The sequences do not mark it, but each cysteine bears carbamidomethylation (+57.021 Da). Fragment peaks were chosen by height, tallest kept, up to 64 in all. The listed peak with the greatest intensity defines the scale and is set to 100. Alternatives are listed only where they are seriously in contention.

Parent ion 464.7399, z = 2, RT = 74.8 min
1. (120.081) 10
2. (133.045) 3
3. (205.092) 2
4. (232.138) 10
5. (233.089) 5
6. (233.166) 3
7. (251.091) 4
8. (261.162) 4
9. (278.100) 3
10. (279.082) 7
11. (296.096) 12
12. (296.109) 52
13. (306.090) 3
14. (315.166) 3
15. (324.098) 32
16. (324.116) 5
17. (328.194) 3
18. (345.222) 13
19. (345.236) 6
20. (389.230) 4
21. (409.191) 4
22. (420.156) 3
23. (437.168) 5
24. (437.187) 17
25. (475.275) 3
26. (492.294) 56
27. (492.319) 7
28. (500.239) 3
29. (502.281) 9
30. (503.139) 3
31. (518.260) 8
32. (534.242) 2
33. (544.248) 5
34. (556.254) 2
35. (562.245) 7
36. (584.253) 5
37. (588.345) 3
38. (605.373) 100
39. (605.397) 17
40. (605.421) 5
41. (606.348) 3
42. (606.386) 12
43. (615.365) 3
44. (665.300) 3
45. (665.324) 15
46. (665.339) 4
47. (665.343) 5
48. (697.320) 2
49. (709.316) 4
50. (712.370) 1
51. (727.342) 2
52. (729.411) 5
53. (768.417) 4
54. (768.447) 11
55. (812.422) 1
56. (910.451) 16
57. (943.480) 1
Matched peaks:
  232.138 y2
  345.222 y3
  492.294 y4
  605.373 y5
  768.447 y6
  324.098 b2
  437.187 b3
  584.253 b4
  328.194 y3-NH3
  475.275 y4-NH3
  588.345 y5-NH3
  306.090 b2-H2O
  133.045 a1
  296.109 a2
  409.191 a3
  556.254 a4
  120.081 immonium F
Top hit: CYIFIGR (prob. 99%)
Modifications: only the fixed ones | Theoretical neutral mass: 927.4637 Da | Error: +1.7 ppm | Matched intensity: 60% | Protein match: Otoferlin (D915_003628, A0A4E0S279) | Organism: Fasciola hepatica | Measured neutral mass: 927.465 Da | Order taken from the database: G6-R7

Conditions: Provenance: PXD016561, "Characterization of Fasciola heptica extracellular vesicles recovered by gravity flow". The sample was taken from Fasciola hepatica. Sample conditions: material: extracellular vesicles from excretory-secretory products; time: adult stage, 5 h culture; extract: gravity flow dialysis isolation. Digestion enzyme: trypsin.